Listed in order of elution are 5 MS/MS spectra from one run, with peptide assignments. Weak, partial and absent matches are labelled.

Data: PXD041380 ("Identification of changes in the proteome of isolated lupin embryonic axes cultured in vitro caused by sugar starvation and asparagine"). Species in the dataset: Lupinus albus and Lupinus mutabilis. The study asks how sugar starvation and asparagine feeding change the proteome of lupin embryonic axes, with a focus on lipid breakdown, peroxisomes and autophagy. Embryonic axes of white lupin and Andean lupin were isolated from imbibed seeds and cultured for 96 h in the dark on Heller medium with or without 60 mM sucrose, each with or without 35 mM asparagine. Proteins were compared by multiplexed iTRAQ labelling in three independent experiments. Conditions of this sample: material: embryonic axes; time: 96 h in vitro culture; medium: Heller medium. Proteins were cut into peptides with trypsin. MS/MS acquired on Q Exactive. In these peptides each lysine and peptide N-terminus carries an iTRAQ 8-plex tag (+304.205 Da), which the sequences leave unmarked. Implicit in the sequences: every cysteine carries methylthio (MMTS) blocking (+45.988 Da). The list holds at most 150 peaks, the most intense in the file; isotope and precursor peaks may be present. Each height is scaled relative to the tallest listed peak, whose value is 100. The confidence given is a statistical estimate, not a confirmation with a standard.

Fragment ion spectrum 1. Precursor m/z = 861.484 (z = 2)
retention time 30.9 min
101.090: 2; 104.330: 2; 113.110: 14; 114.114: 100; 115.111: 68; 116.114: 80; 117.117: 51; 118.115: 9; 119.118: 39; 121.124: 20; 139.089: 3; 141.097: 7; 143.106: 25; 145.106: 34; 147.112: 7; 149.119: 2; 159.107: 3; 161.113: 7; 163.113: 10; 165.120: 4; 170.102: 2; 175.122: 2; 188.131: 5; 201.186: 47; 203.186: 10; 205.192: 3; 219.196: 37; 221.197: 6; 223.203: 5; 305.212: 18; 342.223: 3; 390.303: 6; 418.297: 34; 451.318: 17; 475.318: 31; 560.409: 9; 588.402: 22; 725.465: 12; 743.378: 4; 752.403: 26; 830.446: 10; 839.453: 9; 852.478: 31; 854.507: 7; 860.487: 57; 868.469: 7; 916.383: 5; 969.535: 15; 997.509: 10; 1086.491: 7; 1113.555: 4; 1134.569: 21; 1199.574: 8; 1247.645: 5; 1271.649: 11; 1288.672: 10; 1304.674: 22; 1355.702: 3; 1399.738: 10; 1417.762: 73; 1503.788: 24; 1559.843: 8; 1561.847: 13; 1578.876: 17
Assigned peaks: -
Peptide: no reliable match

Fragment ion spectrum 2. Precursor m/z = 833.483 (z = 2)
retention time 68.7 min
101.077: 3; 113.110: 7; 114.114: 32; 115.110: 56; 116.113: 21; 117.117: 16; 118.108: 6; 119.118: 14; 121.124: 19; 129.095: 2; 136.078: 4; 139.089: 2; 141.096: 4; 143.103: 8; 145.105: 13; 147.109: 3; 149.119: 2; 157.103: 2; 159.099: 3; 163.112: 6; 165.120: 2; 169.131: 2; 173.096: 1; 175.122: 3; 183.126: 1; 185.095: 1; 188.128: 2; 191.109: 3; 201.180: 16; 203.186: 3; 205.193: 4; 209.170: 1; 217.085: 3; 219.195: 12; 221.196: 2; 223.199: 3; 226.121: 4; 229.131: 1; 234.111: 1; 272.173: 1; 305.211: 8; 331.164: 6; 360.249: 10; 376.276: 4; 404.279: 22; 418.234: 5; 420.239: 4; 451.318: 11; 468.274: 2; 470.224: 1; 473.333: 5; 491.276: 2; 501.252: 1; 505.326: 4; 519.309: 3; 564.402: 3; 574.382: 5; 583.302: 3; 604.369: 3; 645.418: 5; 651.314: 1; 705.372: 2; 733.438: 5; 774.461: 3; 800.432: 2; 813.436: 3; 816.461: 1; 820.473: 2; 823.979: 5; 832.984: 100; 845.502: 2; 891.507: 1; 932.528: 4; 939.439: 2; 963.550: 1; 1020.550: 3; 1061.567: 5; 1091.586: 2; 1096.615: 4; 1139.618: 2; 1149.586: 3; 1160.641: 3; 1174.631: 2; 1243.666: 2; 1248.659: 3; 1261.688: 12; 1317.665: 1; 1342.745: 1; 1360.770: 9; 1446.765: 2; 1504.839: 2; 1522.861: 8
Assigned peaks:
reporter ion	113.110
reporter ion	114.114
reporter ion	115.110
reporter ion	116.113
reporter ion	117.117
reporter ion	118.108
reporter ion	119.118
whole tag	305.211
b1	404.279
y1	451.318
b3	574.382
b4	645.418
b5	774.461
precursor-H2O²⁺	823.979
precursor²⁺	832.984
y5	891.507
y6	1020.550
y7	1091.586
y9-H2O	1243.666
y9	1261.688
Peptide: VVAAEDIDPK picked at isotope +1 (95%)
Explained intensity: 55% | From protein: Ribulose bisphosphate carboxylase/oxygenase activase, chloroplastic (Lalb_Chr04g0251061, A0A6A4QLC5) | Residues: 53-62

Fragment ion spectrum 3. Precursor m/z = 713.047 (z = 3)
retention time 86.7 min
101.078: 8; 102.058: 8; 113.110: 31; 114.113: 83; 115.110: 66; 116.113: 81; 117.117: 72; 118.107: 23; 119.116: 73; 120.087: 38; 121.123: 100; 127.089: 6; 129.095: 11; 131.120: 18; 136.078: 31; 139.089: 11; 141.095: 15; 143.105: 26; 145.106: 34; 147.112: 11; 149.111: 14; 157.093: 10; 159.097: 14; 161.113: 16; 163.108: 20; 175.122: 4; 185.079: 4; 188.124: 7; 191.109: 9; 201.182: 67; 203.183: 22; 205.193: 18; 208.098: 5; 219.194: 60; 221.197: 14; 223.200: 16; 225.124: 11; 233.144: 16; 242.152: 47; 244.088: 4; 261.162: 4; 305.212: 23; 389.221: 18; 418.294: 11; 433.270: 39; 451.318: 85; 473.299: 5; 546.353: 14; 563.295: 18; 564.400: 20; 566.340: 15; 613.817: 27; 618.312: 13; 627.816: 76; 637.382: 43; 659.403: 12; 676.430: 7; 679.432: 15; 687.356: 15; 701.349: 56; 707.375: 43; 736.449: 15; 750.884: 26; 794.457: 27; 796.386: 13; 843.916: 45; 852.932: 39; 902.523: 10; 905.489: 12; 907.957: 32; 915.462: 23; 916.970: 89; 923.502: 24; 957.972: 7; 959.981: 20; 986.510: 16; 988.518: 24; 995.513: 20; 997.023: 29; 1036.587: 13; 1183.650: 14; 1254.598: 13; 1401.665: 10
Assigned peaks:
reporter ion	113.110
reporter ion	114.113
reporter ion	115.110
reporter ion	116.113
reporter ion	117.117
reporter ion	118.107
reporter ion	119.116
reporter ion	121.123
whole tag	305.212
b1	433.270
y1	451.318
b2	546.353
y2	566.340
y8²⁺	618.312
y3	637.382
precursor-NH3³⁺	707.375
y4	736.449
y11²⁺	796.386
y12²⁺	852.932
b5	902.523
Peptide: QLLNESNEFVADK + a sodium ion in place of a proton (+21.982 Da) (site open) (90%)

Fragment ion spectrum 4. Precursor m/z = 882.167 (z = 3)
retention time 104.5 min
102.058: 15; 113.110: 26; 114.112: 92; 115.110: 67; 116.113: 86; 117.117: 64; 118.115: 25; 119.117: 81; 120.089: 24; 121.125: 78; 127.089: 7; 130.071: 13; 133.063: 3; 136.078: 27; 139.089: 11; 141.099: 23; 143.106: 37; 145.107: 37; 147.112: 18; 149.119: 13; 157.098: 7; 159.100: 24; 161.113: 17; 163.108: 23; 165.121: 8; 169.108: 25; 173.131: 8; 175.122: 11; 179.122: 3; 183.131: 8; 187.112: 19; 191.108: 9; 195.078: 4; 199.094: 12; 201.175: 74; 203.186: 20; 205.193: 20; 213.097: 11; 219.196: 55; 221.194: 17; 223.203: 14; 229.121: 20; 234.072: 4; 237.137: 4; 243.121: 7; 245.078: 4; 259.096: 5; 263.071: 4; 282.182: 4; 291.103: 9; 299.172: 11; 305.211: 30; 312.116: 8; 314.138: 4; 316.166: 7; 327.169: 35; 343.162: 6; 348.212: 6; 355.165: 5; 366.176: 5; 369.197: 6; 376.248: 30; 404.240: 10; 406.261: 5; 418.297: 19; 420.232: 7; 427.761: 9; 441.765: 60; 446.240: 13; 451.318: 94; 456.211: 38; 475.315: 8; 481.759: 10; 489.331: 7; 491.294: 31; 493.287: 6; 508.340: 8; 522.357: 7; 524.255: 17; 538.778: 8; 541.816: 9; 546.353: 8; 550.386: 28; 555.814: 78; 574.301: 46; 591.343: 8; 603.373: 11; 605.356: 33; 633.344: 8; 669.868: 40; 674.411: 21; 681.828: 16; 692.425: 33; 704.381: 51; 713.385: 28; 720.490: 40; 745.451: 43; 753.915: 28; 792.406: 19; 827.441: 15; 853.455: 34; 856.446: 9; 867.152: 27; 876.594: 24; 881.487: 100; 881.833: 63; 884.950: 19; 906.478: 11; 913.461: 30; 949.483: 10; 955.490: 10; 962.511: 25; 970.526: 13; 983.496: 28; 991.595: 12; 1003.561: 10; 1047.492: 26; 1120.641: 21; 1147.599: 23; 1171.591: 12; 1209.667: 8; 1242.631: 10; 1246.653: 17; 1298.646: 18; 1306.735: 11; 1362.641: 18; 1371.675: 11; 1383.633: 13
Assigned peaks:
reporter ion	113.110
reporter ion	114.112
reporter ion	115.110
reporter ion	116.113
reporter ion	117.117
reporter ion	118.115
reporter ion	119.117
internal-INA	299.172
whole tag	305.211
internal-HVE	366.176
b1	376.248
b6²⁺	441.765
y1	451.318
b2	489.331
b7²⁺	491.294
y2	550.386
b8²⁺	555.814
b3	603.373
b9²⁺	605.356
b10²⁺	669.868
b4	674.411
b11-H2O²⁺	704.381
b11²⁺	713.385
y4	720.490
b5	745.451
b12-H2O²⁺	753.915
b13²⁺	827.441
y6	876.594
b14²⁺	884.950
b15²⁺	913.461
y7	991.595
y8	1120.641
b9	1209.667
y10	1306.735
Peptide: AINAAHVEVESVEN(+0.98)GVGIVK (99%)
Explained intensity: 43%

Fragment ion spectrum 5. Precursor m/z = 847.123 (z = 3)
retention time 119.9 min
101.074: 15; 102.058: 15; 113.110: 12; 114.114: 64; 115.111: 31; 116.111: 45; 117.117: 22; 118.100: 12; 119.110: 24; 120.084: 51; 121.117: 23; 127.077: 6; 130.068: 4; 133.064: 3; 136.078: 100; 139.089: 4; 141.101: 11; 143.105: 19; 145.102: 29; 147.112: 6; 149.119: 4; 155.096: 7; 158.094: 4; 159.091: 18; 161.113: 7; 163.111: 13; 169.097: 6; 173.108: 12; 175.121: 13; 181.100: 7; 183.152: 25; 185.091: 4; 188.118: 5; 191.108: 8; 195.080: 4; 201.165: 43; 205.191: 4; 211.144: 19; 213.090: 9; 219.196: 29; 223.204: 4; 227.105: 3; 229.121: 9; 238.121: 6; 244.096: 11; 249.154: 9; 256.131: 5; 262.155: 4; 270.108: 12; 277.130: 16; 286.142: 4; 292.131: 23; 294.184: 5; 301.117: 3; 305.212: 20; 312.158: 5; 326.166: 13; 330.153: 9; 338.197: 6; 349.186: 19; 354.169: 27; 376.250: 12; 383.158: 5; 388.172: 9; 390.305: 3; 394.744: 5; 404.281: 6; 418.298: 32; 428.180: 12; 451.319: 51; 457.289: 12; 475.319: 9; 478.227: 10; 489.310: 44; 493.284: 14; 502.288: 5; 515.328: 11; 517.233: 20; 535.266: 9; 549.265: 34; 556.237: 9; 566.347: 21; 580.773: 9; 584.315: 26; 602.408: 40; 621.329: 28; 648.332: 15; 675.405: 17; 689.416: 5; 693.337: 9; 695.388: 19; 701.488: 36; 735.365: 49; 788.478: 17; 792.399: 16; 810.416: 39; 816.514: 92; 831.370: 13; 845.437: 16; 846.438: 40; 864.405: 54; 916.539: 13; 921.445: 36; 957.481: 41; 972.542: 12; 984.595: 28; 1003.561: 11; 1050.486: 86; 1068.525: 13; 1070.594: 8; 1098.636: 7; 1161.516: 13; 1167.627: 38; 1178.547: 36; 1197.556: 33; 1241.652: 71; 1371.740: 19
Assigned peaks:
reporter ion	113.110
reporter ion	114.114
reporter ion	115.111
reporter ion	116.111
reporter ion	117.117
reporter ion	119.110
reporter ion	121.117
internal-PAS-H2O	238.121
internal-PAS	256.131
internal-GDQ	301.117
whole tag	305.212
internal-VDP	312.158
a1	390.305
b1	418.298
internal-PASGD	428.180
y1	451.319
internal-PASGDQ	556.237
y2	566.347
y7²⁺	584.315
y3	695.388
b4	701.488
y4-H2O	792.399
y4	810.416
b5	816.514
y5	957.481
b7	984.595
y7	1167.627
b11	1371.740
Peptide: LAIVDPASGDQPLFN(+0.98)EDK picked at isotope +1 (90%)
Explained intensity: 32%